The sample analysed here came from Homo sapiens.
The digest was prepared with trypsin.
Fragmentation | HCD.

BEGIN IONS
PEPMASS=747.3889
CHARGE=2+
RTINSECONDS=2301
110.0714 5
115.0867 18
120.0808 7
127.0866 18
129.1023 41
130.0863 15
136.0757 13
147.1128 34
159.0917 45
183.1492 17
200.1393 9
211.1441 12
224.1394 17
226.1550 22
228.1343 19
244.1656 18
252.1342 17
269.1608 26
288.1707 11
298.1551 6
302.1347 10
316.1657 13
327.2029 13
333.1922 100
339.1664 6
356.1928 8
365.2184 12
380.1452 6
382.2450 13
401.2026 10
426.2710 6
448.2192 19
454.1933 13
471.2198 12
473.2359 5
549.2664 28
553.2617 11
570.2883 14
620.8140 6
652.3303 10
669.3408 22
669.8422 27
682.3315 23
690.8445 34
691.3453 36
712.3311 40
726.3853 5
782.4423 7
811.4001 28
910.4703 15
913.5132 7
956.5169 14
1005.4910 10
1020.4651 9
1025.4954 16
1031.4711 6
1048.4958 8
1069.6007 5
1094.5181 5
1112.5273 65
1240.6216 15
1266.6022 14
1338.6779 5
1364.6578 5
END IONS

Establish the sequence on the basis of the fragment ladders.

From precursor m/z 747.3889 and charge 2+, the neutral mass comes to 1492.763 Da.

y ladder from the C-terminus, baseline water + proton = 19.018:
y1 147.1128: +128.0950 = K
y2 333.1922: +186.0794 = W
y3 448.2192: +115.0270 = D
y4 549.2664: +101.0472 = T
y5 712.3311: +163.0647 = Y
y6 811.4001: +99.0690 = V
y7 910.4703: +99.0702 = V
y8 1025.4954: +115.0251 = D
y9 1112.5273: +87.0319 = S
y10 1240.6216: +128.0943 = K
Interval from the last y ion to the full peptide (MH+): 253.15 = perhaps P + R (order unknown)

b ions read from the N-terminal end; the starting point is a proton (1.007):
b 382.2450: +381.2377 = unidentified residues
b 782.4423: +400.1973 = unidentified residues

So far the sequence reads (253.15 Da)KSDVVYTDWK, with masses in place of the unread parts.

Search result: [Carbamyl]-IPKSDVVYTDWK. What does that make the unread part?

- [Carbamyl]-IP: calculated 253.143, observed 253.15
Peptide mass: 1492.756 Da (calculated).

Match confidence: 0.99
Assignments:
147.11,y1
333.19,y2
448.22,y3
549.27,y4
712.33,y5
811.40,y6
910.47,y7
1025.50,y8
1112.53,y9
1240.62,y10
620.81,y10++
669.34,y11++
382.25,b3
782.44,b7
130.09,y1-NH3
316.17,y2-NH3
1094.52,y9-H2O
365.22,b3-NH3
129.10,a1
226.16,a2
302.13,int SDV
380.15,int YTD
401.20,int SDVV
136.08,imm(Y)
159.09,imm(W)
669.84,y11++ 13C